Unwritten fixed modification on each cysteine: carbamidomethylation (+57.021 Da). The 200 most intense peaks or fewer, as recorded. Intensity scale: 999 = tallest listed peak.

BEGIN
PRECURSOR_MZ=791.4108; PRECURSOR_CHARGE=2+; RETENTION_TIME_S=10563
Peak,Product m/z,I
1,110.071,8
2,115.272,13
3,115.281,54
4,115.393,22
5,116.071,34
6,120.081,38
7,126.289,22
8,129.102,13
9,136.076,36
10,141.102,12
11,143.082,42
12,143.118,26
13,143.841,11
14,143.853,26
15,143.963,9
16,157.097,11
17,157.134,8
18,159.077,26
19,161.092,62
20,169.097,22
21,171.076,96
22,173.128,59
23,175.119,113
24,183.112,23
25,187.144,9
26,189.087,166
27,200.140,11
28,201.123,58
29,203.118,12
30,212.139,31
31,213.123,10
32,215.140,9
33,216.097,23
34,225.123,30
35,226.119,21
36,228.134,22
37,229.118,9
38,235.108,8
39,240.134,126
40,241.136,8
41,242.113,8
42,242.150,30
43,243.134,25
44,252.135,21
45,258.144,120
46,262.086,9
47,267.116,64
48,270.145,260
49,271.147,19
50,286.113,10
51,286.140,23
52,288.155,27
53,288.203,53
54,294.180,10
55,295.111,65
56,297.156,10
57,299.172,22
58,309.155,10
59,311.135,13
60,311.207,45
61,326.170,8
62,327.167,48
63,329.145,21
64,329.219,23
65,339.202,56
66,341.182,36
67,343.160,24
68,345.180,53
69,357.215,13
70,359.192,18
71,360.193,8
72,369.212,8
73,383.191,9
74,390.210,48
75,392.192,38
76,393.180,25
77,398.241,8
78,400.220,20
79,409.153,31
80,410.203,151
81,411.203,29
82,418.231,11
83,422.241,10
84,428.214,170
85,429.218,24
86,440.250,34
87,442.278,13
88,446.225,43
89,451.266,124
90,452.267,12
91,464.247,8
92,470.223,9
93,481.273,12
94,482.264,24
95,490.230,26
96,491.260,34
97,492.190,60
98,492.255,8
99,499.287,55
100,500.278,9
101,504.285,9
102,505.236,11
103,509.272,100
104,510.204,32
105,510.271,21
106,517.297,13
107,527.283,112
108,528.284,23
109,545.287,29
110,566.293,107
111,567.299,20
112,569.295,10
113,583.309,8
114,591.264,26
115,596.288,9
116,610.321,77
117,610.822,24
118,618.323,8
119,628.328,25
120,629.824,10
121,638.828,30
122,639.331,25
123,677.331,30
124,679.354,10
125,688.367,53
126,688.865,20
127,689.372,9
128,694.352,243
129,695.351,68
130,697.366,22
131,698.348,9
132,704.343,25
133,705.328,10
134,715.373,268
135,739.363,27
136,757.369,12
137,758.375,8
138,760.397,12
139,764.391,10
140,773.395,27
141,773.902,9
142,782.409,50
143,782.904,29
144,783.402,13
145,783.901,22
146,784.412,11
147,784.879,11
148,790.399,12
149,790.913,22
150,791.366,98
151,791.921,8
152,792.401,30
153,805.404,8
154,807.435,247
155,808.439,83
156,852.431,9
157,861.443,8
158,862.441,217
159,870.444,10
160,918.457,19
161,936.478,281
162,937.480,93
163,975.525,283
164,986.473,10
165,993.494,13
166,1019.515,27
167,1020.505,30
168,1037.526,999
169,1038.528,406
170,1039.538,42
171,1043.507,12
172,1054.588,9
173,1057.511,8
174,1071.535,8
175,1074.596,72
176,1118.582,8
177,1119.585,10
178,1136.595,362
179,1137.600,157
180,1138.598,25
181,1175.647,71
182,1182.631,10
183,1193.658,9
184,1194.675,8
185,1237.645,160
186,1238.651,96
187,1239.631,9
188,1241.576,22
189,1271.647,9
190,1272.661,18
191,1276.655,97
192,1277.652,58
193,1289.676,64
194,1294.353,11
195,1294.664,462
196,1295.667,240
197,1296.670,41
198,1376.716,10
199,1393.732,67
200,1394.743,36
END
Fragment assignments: 129.102 int VG-CO, 136.076 immonium Y, 157.097 int VG, 159.077 int GT, 161.092 a2, 171.076 b2-H2O, 173.128 int TV-CO, 175.119 y1, 183.112 int TV-H2O, 189.087 b2, 201.123 int TV, 215.140 int EI-CO, 225.123 int EI-H2O, 240.134 int TVG-H2O, 241.136 int TVG-H2O M+1, 242.150 int IQ, 243.134 int EI, 258.144 int TVG, 270.145 b3-H2O, 271.147 b3-H2O M+1, 288.155 b3, 288.203 y2, 327.167 b4-H2O, 345.180 b4, 357.215 int VGTV, 359.192 int TVGT, 360.193 int TVGT M+1, 418.231 a5, 428.214 b5-H2O, 429.218 b5-H2O M+1, 446.225 b5, 451.266 y3, 452.267 y3 M+1, 517.297 a6, 527.283 b6-H2O, 528.284 b6-H2O M+1, 545.287 b6, 566.293 y4, 567.299 y4 M+1, 610.321 y10-H2O^2, 610.822 y10-H2O^2 M+1, 628.328 b7-H2O, 638.828 y11-H2O^2, 639.331 y11-H2O^2 M+1, 677.331 y5-NH3, 688.367 y12-H2O^2, 688.865 y12-H2O^2 M+1, 689.372 y12-H2O^2 M+2, 694.352 y5, 695.351 y5 M+1, 697.366 y12^2, 757.369 b8-H2O, 758.375 b8-H2O M+1, 782.409 precursor-H2O^2, 782.904 precursor-H2O^2 M+1, 783.402 precursor-H2O^2 M+2, 783.901 precursor-H2O^2 M+3, 807.435 y6, 808.439 y6 M+1, 936.478 y7, 937.480 y7 M+1, 1019.515 y8-H2O, 1020.505 y8-NH3, 1037.526 y8, 1038.528 y8 M+1, 1039.538 y8 M+2, 1118.582 y9-H2O, 1119.585 y9-H2O M+1, 1136.595 y9, 1137.600 y9 M+1, 1138.598 y9 M+2, 1237.645 y10, 1238.651 y10 M+1, 1276.655 y11-H2O, 1277.652 y11-H2O M+1, 1294.664 y11, 1295.667 y11 M+1, 1296.670 y11 M+2, 1376.716 y12-NH3, 1393.732 y12, 1394.743 y12 M+1
Sequences that fit:
1) STVGTVTEIQDYLR (confidence 99%)
PTMs: none; Chemical formula: C68H112N18O25; Precursor mass error: +1.5 ppm; Matched intensity: 67%; Residues whose order the peaks leave open: S1-T2

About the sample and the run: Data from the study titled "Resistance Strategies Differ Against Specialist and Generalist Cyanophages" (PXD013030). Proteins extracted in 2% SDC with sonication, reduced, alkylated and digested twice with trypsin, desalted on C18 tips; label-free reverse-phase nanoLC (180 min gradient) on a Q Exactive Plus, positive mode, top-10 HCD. Recorded for this sample: organism: Synechococcus; treatment: cyanophage infection. The protease used was trypsin. The technique used to fragment the peptides was HCD.